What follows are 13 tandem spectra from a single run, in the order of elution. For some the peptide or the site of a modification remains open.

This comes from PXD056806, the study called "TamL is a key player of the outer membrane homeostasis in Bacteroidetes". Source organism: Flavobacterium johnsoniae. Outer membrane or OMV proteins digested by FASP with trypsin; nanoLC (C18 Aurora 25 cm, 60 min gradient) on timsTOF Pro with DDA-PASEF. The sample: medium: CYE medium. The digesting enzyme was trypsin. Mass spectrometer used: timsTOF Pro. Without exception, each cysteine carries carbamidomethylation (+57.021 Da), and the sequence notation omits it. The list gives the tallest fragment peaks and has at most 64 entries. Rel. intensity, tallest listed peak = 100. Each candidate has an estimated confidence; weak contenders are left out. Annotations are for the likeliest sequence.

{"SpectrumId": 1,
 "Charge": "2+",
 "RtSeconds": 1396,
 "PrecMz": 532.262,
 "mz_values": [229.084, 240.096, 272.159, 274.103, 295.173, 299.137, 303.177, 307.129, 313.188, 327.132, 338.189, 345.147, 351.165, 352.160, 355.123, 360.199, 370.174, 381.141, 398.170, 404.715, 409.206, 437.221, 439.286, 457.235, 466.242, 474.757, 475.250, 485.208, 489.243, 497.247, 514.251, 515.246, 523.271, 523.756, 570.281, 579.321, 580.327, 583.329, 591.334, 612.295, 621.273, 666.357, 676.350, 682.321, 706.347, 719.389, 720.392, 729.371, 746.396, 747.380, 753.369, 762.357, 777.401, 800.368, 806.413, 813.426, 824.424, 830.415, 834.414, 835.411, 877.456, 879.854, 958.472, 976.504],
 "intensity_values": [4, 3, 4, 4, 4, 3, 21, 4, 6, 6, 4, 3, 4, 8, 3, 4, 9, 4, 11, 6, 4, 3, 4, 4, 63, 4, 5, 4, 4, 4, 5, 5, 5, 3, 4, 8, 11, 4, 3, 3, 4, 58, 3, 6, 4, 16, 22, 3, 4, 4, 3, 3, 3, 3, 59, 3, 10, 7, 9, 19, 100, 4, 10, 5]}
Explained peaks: -
Candidates: unknown
Observed mass: 1062.509 Da

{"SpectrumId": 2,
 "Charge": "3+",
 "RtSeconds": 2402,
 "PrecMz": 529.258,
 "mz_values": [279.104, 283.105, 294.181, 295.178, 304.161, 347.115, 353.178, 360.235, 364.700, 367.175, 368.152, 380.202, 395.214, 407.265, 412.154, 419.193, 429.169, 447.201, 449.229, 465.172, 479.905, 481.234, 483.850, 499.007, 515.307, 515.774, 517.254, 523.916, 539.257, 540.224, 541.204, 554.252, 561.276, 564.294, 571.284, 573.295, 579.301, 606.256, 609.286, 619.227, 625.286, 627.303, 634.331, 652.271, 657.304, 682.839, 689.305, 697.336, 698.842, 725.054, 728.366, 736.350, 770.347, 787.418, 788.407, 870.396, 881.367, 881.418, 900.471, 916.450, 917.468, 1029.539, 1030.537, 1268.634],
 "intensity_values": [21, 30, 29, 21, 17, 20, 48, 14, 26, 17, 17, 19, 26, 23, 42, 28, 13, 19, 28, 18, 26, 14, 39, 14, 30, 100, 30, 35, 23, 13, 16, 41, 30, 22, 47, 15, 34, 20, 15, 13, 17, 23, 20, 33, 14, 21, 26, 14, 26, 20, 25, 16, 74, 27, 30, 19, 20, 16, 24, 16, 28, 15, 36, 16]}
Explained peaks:
294.181,y2
407.265,y3
916.450,y7
1029.539,y8
579.301,y9 2+
429.169,b4
1268.634,y10-NH3
634.331,y10-H2O 2+
698.842,y11-NH3 2+
283.105,b3-H2O
Candidates:
#1 N(deam)GQQQIENEHIFK - 60%
#2 NGQQ(deam)QIENEHIFK - 25%
#3 NGQ(deam)QQIENEHIFK - 15%
Observed mass: 1584.752 Da

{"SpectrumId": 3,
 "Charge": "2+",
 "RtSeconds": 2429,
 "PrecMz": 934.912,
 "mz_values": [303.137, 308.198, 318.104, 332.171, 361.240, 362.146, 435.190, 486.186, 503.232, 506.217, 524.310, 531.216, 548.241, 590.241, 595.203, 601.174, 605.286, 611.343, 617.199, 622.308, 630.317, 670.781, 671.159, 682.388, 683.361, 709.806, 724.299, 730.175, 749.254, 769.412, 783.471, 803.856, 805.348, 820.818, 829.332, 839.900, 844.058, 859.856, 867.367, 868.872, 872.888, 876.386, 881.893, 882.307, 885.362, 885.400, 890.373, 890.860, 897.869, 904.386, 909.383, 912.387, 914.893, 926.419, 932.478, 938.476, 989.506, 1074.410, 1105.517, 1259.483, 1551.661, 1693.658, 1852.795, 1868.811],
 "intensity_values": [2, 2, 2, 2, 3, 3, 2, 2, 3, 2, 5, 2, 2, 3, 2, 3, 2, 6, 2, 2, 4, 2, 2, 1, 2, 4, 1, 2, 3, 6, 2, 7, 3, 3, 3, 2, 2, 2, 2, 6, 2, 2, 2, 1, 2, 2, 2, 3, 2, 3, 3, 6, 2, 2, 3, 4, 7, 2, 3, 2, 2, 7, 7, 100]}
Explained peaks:
361.240,y3
524.310,y4
611.343,y5
682.388,y6
769.412,y7
932.478,y8
989.506,y9
803.856,y15 2+
885.362,y16 2+
548.241,b5
709.806,y13-NH3 2+
876.386,y16-H2O 2+
531.216,b5-NH3
1868.811,precursor
Candidates:
#1 VYGNNGCN(deam)GYSASYTLK - 55%
#2 VYGN(deam)NGCNGYSASYTLK - 30%
#3 VYGNN(deam)GCNGYSASYTLK - 10%
Observed mass: 1867.809 Da

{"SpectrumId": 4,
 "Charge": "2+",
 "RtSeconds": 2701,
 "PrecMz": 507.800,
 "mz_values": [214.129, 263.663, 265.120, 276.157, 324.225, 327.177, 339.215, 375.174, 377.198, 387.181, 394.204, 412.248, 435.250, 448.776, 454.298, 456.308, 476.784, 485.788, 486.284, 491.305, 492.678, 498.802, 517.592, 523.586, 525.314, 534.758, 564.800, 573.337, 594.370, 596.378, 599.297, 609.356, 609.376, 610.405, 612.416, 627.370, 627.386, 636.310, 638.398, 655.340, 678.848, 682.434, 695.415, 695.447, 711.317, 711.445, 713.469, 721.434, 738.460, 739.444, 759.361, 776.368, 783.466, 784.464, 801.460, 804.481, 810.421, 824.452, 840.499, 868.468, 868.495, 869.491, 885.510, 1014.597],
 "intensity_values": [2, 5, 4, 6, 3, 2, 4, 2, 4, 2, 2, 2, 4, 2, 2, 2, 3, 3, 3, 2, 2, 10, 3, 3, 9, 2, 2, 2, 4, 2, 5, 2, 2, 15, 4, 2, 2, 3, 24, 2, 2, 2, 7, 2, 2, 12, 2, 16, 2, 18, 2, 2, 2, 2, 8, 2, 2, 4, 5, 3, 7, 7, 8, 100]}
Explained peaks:
276.157,y2
377.198,y3
801.460,y7
214.129,b2
525.314,b5
638.398,b6
739.444,b7
868.495,b8
783.466,y7-H2O
721.434,b7-H2O
610.405,a6
711.445,a7
498.802,precursor-H2O 2+
1014.597,precursor
Candidates:
#1 GRPLTLTEK - 95%
Theoretical neutral mass: 1013.5869 Da | Observed mass: 1013.585 Da | Order not fixed by the main ion series: G1-R2, P3-T5

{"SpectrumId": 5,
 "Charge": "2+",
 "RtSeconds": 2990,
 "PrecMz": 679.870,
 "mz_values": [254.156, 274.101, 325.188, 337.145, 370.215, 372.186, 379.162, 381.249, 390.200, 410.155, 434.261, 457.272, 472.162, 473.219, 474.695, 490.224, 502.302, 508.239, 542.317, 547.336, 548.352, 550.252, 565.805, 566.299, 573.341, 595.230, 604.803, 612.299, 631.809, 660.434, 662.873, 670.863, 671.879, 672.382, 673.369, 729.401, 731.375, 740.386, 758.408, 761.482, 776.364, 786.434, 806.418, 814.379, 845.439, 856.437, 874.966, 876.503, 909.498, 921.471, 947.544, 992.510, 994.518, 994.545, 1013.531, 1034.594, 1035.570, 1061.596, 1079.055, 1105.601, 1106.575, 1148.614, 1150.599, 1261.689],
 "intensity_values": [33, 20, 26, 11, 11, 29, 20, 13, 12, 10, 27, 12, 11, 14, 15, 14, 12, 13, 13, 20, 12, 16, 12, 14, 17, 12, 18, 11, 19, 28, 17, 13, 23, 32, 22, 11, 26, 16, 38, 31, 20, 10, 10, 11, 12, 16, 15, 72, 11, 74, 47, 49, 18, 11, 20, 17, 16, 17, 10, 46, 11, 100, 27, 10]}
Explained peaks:
390.200,y3
758.408,y7
921.471,y8
992.510,y9
1105.601,y10
670.863,precursor-H2O 2+
Candidates:
#1 GPVIAYSPAIQN(deam)K - 55%
#2 GPVIAYSPAIQ(deam)NK - 30%
#3 another sequence or form - 15%
Observed mass: 1357.725 Da

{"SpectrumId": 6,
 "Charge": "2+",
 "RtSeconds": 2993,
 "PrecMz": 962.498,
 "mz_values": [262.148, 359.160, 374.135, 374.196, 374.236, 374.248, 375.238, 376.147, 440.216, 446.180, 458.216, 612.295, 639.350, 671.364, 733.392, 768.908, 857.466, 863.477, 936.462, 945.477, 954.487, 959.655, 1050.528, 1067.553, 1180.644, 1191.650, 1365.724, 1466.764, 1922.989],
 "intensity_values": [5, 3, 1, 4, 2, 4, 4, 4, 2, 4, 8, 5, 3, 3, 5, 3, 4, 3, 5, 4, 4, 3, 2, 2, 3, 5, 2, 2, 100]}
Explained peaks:
262.148,y2
639.350,y5
1067.553,y9
1180.644,y10
1365.724,y12
1466.764,y13
857.466,b9
863.477,y7-H2O
1050.528,y9-NH3
440.216,b5-H2O
612.295,b7-H2O
Candidates:
#1 SLADATANLEGNKTYLN(deam)K - 40%
#2 SLADATANLEGN(deam)KTYLNK - 15%
#3 another sequence or form - 45%
Observed mass: 1922.981 Da

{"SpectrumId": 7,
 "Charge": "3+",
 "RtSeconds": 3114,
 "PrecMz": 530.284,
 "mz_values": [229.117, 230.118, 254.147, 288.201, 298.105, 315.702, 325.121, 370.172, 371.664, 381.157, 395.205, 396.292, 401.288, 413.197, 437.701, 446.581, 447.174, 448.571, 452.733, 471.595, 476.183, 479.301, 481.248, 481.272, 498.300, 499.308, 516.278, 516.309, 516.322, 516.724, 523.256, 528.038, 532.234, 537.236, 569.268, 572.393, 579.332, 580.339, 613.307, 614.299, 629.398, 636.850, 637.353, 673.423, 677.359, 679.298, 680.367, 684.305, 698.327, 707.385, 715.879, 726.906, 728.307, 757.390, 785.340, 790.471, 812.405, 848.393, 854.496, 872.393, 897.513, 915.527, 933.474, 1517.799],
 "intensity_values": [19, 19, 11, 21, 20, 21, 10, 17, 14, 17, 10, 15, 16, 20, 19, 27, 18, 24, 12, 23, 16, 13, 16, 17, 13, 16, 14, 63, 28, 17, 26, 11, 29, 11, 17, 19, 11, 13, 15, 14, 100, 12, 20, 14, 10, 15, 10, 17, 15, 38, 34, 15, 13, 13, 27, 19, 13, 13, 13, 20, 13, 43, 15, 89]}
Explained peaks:
288.201,y2
401.288,y3
516.309,y4
629.398,y5
915.527,y9
636.850,y12 2+
715.879,y14 2+
1517.799,y15
498.300,y4-H2O
897.513,y9-H2O
728.307,b8-NH3
785.340,b9-NH3
Candidates:
#1 ASGTNDKAGSALN(deam)LLR - 98%
Theoretical neutral mass: 1587.8216 Da | Observed mass: 1587.830 Da | Order not fixed by the main ion series: G3-T4, N5-K7, A8-A11, L15-R16

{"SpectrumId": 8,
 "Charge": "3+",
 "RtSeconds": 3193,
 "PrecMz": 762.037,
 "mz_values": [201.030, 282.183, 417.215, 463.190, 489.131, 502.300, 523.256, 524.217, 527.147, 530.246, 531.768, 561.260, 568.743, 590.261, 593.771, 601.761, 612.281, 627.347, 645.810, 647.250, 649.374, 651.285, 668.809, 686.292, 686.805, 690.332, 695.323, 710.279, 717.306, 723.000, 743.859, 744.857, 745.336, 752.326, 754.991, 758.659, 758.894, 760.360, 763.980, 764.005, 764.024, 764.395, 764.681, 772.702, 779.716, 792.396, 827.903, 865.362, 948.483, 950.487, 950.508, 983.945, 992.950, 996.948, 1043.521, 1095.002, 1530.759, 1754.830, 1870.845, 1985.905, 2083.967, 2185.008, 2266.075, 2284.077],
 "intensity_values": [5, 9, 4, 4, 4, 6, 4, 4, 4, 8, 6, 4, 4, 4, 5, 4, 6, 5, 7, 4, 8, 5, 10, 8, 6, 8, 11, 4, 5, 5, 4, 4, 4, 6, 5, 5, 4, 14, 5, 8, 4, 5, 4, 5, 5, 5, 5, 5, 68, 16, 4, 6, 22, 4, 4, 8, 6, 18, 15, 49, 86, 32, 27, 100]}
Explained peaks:
502.300,y4
649.374,y5
764.395,y6
948.483,y8
531.768,y9 2+
1754.830,y15
992.950,y17 2+
2083.967,y18
695.323,y18 3+
2185.008,y19
530.246,b5
745.336,b7
668.809,b12 2+
417.215,y7-H2O 2+
523.256,y9-NH3 2+
983.945,y17-H2O 2+
282.183,b3-H2O
996.948,b18-NH3 2+
2284.077,precursor
Candidates:
#1 VTVDDTNKN(deam)FSNPSDFNLQK - 60%
#2 VTVDDTNKNFSNPSDFNLQK with an M+1 precursor - 10%
#3 VTVDDTN(deam)KNFSNPSDFNLQK - 5%
#4 VTVDDTNKNFSN(deam)PSDFNLQK - 5%
Observed mass: 2283.089 Da

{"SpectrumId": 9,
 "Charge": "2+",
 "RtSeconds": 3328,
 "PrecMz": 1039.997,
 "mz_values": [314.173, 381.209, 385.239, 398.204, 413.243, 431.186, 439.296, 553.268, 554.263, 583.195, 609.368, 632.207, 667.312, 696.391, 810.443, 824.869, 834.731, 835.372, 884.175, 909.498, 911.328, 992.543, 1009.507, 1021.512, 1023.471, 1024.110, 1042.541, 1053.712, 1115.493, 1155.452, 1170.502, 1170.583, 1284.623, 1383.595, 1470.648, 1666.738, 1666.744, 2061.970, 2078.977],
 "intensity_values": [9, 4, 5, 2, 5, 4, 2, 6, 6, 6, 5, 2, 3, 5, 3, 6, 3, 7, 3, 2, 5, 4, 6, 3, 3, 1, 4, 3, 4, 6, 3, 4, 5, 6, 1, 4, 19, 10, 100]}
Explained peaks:
381.209,y3
553.268,y5
667.312,y6
1170.502,y11
1383.595,y13
1470.648,y14
1666.744,y16
314.173,b3
413.243,b4
609.368,b6
696.391,b7
810.443,b8
909.498,b9
1170.583,b11
1284.623,b12
824.869,y16-H2O 2+
992.543,b10-H2O
398.204,internal-PVSN
Candidates:
#1 AEIVPVSNVTCNGANN(deam)GSFK - 90%
Theoretical neutral mass: 2077.9739 Da | Observed mass: 2077.979 Da | Order not fixed by the main ion series: A1-I3, P5-V6, T10-C11, G13-A14, N16-G17, S18-K20

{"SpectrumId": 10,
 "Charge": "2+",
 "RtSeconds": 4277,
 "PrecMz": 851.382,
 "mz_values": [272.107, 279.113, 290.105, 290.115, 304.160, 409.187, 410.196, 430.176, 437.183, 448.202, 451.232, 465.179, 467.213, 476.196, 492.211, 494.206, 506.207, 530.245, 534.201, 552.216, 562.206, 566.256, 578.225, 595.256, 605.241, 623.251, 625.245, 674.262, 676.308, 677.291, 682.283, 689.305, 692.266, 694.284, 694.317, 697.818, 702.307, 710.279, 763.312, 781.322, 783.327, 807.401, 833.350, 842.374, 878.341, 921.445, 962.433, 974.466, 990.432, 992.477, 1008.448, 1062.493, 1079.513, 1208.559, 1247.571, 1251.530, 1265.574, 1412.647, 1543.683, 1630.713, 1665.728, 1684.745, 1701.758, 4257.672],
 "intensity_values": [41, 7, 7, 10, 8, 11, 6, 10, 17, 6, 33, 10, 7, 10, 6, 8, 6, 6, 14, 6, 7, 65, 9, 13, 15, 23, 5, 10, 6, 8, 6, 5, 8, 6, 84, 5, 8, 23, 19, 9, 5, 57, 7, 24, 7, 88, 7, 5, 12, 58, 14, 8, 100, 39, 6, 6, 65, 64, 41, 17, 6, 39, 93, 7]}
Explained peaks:
304.160,y2
451.232,y3
566.256,y4
694.317,y5
807.401,y6
921.445,y7
992.477,y8
1079.513,y9
1208.559,y10
1265.574,y11
1412.647,y12
1543.683,y13
1630.713,y14
290.115,b3
437.183,b4
494.206,b5
623.251,b6
710.279,b7
781.322,b8
1008.448,b10
1251.530,b12
676.308,y5-H2O
677.291,y5-NH3
974.466,y8-H2O
1062.493,y9-NH3
1247.571,y11-H2O
697.818,y12-H2O 2+
272.107,b3-H2O
476.196,b5-H2O
605.241,b6-H2O
692.266,b7-H2O
763.312,b8-H2O
878.341,b9-NH3
990.432,b10-H2O
595.256,a6
682.283,a7
842.374,precursor-H2O 2+
1701.758,precursor
465.179,internal-MFGE
Candidates:
#1 ASMFGESANLQDFER - 99%
Theoretical neutral mass: 1700.7464 Da | Observed mass: 1700.749 Da | Order not fixed by the main ion series: E14-R15

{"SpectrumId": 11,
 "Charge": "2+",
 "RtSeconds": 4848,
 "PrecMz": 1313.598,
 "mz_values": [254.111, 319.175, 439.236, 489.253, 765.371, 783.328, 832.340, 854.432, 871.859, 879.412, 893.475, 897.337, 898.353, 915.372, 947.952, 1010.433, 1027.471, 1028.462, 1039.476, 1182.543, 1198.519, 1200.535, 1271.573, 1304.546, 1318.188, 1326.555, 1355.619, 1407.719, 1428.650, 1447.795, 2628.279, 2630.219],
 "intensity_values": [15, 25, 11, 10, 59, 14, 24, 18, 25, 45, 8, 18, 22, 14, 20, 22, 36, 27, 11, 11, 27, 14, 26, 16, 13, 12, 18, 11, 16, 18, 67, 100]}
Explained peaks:
319.175,y3
765.371,y6
879.412,y7
1198.519,y10
915.372,b7
1428.650,b12
897.337,b7-H2O
1010.433,b8-H2O
Candidates:
#1 YEYNMN(deam)VLPFGVSMTNPYWGSR - 25%
#2 YEYNMNVLPFGVSMTNPYWGSR with an M+1 precursor - 20%
#3 YEYN(deam)MNVLPFGVSMTNPYWGSR - 15%
#4 another sequence or form - 40%
Observed mass: 2625.181 Da

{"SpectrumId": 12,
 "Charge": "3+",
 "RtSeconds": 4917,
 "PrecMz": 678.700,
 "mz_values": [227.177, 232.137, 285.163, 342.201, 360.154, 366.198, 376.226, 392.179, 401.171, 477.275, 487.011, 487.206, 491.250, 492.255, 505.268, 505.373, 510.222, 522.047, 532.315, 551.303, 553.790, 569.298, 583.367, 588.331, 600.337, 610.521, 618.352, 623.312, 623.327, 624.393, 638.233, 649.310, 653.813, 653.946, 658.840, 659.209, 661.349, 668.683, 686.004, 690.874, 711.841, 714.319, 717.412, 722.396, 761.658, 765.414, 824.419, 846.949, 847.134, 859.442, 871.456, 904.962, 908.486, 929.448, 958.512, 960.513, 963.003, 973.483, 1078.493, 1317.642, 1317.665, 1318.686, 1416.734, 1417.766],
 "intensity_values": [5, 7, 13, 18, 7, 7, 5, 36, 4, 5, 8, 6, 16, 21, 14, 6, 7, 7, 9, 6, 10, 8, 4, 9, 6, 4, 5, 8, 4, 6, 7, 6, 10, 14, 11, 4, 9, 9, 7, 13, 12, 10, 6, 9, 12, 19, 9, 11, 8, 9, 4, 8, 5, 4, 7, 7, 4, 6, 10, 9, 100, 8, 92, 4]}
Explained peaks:
232.137,y2
510.222,y4
623.312,y5
722.396,y6
859.442,y7
958.512,y8
1317.665,y11
1416.734,y12
765.414,y13 2+
846.949,y14 2+
227.177,b2
342.201,b3
505.268,b4
618.352,b5
717.412,b6
600.337,b5-H2O
477.275,a4
360.154,internal-PDF
376.226,internal-YIV
491.250,internal-DYIV
Candidates:
#1 LLDYIVPDFVHVLYN(deam)GR - 95%
Theoretical neutral mass: 2033.0622 Da | Observed mass: 2033.078 Da | Order not fixed by the main ion series: P7-F9, Y14-N15, G16-R17

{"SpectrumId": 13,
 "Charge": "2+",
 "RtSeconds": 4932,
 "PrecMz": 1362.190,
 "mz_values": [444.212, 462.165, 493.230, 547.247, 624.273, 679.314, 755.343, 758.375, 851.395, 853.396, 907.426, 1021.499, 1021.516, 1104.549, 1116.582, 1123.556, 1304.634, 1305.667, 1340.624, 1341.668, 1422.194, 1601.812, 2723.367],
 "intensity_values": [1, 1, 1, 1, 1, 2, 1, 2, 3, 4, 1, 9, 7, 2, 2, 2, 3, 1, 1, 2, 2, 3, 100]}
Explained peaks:
1304.634,y11
1601.812,y14
493.230,b4
624.273,b5
851.395,b8
1021.499,b10
1104.549,b11-H2O
2723.367,precursor
Candidates:
#1 YITDMGGIAVTPSIPEVQQ(deam)EFASLR - 40%
#2 YITDMGGIAVTPSIPEVQ(deam)QEFASLR - 40%
#3 another sequence or form - 20%
Observed mass: 2722.365 Da